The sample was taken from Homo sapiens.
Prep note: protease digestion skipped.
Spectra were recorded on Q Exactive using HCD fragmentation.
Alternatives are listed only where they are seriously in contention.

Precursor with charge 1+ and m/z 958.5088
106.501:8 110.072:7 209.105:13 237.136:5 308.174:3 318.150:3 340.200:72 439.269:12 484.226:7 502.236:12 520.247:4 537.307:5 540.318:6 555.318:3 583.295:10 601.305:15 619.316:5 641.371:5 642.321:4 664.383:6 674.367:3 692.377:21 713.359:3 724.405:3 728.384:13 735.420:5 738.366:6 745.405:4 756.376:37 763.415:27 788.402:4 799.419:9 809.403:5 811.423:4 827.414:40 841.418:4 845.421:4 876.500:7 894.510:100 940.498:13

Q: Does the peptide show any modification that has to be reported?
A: Yes. To be listed: oxidation on M3.

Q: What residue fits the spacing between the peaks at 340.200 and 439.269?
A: The gap is 99.069, which matches valine (V), residue mass 99.068.

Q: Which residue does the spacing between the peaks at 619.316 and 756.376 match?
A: Gap: 137.060 | Match: histidine (H) | Residue mass: 137.059

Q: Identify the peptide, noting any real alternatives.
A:
1) GLM[Oxidation]TTVHAI | confident, 99%

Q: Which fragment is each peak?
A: 894.510 = precursor-64, 340.200 = y3, 827.414 = b8, 756.376 = b7, 763.415 = b8-64, 692.377 = b7-64, 601.305 = b6-18, 728.384 = a7, 940.498 = precursor-18, 209.105 = internal-HA, 502.236 = b5-18, 439.269 = y4, 799.419 = a8, 110.072 = imm. H, 540.318 = y5, 738.366 = b7-18, 641.371 = y6, 237.136 = internal-VH, 619.316 = b6, 809.403 = b8-18, 520.247 = b5, 788.402 = y7, 318.150 = b3, 555.318 = b6-64, 724.405 = y7-64, 308.174 = internal-VHA

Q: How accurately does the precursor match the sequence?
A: That is an error of +6.4 ppm, since the calculated m/z is 958.5026.

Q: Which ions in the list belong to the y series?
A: y3, y4, y5, y6 and y7.

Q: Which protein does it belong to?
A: Glyceraldehyde-3-phosphate dehydrogenase (GAPDH, P04406), residues 173 to 181.